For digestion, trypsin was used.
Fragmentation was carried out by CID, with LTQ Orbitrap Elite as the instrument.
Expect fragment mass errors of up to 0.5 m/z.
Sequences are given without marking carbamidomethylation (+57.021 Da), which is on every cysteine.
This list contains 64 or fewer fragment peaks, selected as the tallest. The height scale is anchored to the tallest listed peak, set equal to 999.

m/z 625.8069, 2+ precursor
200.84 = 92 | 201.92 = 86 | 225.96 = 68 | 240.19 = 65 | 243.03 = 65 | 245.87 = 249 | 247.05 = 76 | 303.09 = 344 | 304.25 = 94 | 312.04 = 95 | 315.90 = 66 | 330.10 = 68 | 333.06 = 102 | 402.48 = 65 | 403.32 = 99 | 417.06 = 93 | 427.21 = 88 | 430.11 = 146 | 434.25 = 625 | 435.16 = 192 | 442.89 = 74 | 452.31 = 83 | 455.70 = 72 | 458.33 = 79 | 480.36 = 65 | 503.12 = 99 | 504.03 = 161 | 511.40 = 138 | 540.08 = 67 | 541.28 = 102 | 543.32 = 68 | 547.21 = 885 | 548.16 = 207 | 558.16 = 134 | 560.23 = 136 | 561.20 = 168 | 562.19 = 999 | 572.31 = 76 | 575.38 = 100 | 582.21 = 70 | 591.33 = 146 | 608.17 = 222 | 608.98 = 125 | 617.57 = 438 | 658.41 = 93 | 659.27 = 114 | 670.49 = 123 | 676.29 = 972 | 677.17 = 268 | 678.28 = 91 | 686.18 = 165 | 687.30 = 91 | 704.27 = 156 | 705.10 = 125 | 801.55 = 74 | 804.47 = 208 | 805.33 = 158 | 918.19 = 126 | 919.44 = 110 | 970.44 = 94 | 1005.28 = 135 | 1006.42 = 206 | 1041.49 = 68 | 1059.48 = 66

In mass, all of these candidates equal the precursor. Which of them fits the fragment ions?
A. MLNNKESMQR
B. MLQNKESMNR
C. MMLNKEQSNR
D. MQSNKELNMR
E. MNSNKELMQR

MNSNKELMQR, choice E.

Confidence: near certain
Peaks accounted for: y2 (303.09); y3 (434.25); y4 (547.21); y5 (676.29); y6 (804.47); y7 (918.19); y8 (1005.28); y8 2+ (503.12); y9 2+ (560.23); b2 (245.87); b3 (333.06); b5 (575.38); b6 (704.27); y3-NH3 (417.06); y5-NH3 (659.27); b3-NH3 (315.90); b4-NH3 (430.11); b5-NH3 (558.16); b6-H2O (686.18); b9-NH3 (1059.48); parent-NH3 2+ (617.57); y3 13C (435.16); y4 13C (548.16); y5 13C (677.17); b6-H2O 13C (687.30)